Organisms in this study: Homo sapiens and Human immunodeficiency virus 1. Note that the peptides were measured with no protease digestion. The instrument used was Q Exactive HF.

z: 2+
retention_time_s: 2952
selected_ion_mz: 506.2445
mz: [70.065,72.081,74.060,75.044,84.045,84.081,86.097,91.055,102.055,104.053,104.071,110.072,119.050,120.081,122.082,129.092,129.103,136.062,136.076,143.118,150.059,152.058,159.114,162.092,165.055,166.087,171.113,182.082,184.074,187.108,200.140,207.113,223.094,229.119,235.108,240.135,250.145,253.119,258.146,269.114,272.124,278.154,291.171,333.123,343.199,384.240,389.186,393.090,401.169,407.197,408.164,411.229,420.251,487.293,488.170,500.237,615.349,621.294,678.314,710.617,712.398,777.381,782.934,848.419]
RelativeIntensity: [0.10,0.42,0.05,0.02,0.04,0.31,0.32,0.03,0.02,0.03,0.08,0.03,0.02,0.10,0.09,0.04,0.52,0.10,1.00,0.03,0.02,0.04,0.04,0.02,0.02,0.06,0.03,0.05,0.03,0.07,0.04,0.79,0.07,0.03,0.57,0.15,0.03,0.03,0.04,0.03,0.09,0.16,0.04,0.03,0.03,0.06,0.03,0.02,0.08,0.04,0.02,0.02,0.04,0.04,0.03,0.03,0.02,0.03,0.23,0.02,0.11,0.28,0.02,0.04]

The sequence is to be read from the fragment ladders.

The precursor, m/z 506.2445 with charge state 2+, has neutral mass 1010.474 Da.

y ladder from the C-terminus, baseline water + proton = 19.018:
y1 150.059: +131.041 = M
y2 278.154: +128.095 = K
y3 407.197: +129.043 = E
y5 621.294: +214.097 = possibly D + V (order not shown)
y6 678.314: +57.020 = G
y7 777.381: +99.067 = V
y8 848.419: +71.038 = A
From: last y ion; to: whole peptide (MH+); difference: 163.06 = Y

Partial sequence: YAVG[214.097]EKM.

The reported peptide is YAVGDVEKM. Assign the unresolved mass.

The gap of 214.097 is DV, calculated 214.095.
The whole peptide comes to 1010.474 Da, against 1010.474 measured.

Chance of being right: 0.99
Peak assignments: imm. V = 72.081; imm. E-H2O = 84.045; imm. K-NH3 = 84.081; imm. E = 102.055; imm. M = 104.053; imm. Y = 136.076; internal AV-CO = 143.118; y1 = 150.059; internal AV = 171.113; a2 = 207.113; internal VE = 229.119; b2 = 235.108; internal EK-H2O = 240.135; internal EK = 258.146; internal VGD = 272.124; y2 = 278.154; y3-H2O = 389.186; internal GDVE = 401.169; y3 = 407.197; y5 = 621.294; y6 = 678.314; y7 = 777.381; y8 = 848.419